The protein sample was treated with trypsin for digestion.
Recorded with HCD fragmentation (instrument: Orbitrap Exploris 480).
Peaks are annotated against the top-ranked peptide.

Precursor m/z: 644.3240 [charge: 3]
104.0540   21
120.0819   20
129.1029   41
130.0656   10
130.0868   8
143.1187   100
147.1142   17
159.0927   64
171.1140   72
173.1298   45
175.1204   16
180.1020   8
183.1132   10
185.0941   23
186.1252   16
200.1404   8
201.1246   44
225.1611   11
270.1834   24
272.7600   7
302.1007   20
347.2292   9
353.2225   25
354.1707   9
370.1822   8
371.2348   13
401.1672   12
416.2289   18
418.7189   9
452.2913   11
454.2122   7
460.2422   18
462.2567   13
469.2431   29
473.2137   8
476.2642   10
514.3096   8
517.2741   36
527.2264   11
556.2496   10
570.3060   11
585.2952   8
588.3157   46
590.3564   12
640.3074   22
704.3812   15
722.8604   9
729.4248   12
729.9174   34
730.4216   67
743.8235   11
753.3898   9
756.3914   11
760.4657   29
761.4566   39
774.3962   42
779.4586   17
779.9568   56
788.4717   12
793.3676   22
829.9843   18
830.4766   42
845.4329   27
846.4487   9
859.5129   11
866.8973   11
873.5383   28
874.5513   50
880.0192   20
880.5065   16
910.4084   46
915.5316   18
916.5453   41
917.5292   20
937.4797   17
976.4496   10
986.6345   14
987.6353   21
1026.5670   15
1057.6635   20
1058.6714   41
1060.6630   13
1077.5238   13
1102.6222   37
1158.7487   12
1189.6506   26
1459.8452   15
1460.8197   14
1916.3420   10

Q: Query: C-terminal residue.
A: R, that is, arginine.

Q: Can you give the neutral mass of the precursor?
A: Subtract 1.00728 from the m/z and multiply the result by 3: 1929.950 Da.

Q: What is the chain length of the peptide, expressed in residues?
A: 18 residues in total.

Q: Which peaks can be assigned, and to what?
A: y1 +R = 175.1204 | y4 +PSG = 416.2289 | y5 +T = 517.2741 | y6 +A = 588.3157 | y7 +W = 774.3962 | y8 +A = 845.4329 | y10 +TM = 1077.5238 | b2 +PS = 185.0941 | b5 +NNN = 527.2264 | b6 +L = 640.3074 | b7 +L = 753.3898 | y6-H2O = 570.3060 | y7-H2O = 756.3914 | b9-H2O = 937.4797 | immonium M = 104.0540 | immonium W = 159.0927

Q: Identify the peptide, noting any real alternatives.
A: PSNNNLLTTMAWATPSGR - 99%

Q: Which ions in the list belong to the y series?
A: y1, y4, y5, y6, y7, y8 and y10.

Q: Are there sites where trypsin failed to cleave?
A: No.

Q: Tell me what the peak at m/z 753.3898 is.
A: Ion b7 is the peak at m/z 753.3898: the first 7 residues (PSNNNLL), charge 1+.